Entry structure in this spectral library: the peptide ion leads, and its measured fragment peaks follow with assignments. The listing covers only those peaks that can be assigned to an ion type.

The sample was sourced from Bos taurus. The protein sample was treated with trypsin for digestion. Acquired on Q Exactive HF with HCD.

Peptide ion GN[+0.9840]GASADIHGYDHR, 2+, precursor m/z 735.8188
110.071:35 immonium H
136.075:5 immonium Y
159.076:3 AS internal
173.057:5 b2
175.119:26 y1
230.077:19 b3
274.104:4 SAD internal
301.116:5 b4
308.173:8 IHG internal
312.178:100 y2
370.137:4 b5-H2O
427.208:4 y3
556.211:6 b7-H2O
574.219:7 b7
585.776:5 y10++
586.276:7 y10++ isotope
647.287:36 y5
649.792:9 y12++
687.308:5 b8
784.346:37 y6
824.355:9 b9
881.390:3 b10
897.433:15 y7
1012.455:16 y8
1016.440:6 a11
1044.439:3 b11
1083.493:10 y9
1159.462:16 b12
1170.523:16 y10
1296.506:4 b13
Est. probability: 98%

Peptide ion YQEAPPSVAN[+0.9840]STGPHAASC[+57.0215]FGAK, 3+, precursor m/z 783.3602
110.071:8 immonium H
136.076:41 immonium Y
147.112:7 y1
185.092:4 PS internal
201.088:5 EA internal
258.110:6 QE internal
264.136:5 a2
275.105:9 b2-NH3
275.173:6 y3
292.129:49 b2
353.181:11 APPS internal
381.214:4 PPSV internal
404.147:4 b3-NH3
421.171:28 b3
422.241:6 y4
464.215:4 a4
492.215:7 b4
523.256:7 y10++
567.277:9 PPSVAN[+0.9840] internal
645.804:5 y13++
669.297:10 y6
738.837:7 y15++
740.343:9 y7
788.369:4 y16++
811.383:10 y8
831.890:7 y17++
880.409:21 y18++
919.941:6 y19-H2O++
928.933:100 y19++
964.445:5 y20++
1020.473:6 y21-NH3++
1045.494:9 y10
1102.523:9 y11
1203.576:5 y12
1290.580:10 y13
1405.633:8 y14
1476.650:10 y15
1575.715:4 y16
1662.778:4 y17
1759.836:7 y18
Est. probability: 99%

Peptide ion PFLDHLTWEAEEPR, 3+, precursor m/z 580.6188
110.071:46 immonium H
120.081:92 immonium F
159.092:94 immonium W
175.119:86 y1
217.134:68 a2
245.129:32 b2
255.146:24 y2-NH3
272.172:100 y2
305.651:27 b5++
366.176:23 LDH internal
401.213:16 y3
473.241:25 b4
530.255:31 y4
582.302:20 a5
601.289:74 y5
610.300:39 b5
712.334:15 y6-H2O
723.384:15 b6
730.336:83 y6
824.446:22 b7
916.413:56 y7
1017.458:65 y8
1130.551:16 y9
Est. probability: 99%